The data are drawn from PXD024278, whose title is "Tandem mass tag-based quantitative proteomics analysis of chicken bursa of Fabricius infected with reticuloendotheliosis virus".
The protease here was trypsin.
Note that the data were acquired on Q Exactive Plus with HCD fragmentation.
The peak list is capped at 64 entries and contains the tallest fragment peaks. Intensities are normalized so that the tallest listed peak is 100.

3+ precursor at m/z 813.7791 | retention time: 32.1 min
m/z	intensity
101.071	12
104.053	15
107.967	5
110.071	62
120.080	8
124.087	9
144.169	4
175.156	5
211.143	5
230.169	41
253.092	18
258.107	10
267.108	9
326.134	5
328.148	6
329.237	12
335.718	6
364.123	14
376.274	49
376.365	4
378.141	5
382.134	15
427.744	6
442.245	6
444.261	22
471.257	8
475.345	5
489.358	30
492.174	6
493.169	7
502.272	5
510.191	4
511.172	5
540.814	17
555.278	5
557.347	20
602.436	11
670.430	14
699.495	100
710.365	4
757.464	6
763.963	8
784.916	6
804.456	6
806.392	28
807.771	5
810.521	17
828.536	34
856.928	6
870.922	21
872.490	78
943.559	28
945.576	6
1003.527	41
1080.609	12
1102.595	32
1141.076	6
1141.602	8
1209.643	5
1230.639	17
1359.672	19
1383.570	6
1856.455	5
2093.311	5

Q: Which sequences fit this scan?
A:
* (+229.16)-VDLLSDMVQEHDEPILK(+229.16)	almost certain

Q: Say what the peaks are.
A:
101.071,Imm-Q
104.053,Imm-M
110.071,Imm-H
211.143,internal PI
230.169,whole tag
253.092,internal HD
258.107,internal QE
267.108,internal EH
329.237,b1+
364.123,internal EHD-H2O
376.274,y1+
382.134,internal EHD
444.261,b2+
489.358,y2+
510.191,internal QEHD
511.172,internal EHDE
540.814,y7++
557.347,b3+
602.436,y3+
670.430,b4+
699.495,y4+
757.464,b5+
806.392,b12++
807.771,precursor-H2O+++
810.521,y5-H2O+
828.536,y5+
870.922,b13++
872.490,b6+
943.559,y6+
1003.527,b7+
1080.609,y7+
1102.595,b8+

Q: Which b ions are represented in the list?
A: b1, b2, b3, b4, b5, b6, b7, b8, b12 and b13.

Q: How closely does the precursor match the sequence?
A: Against the calculated m/z of 813.7784, the error is +0.9 ppm.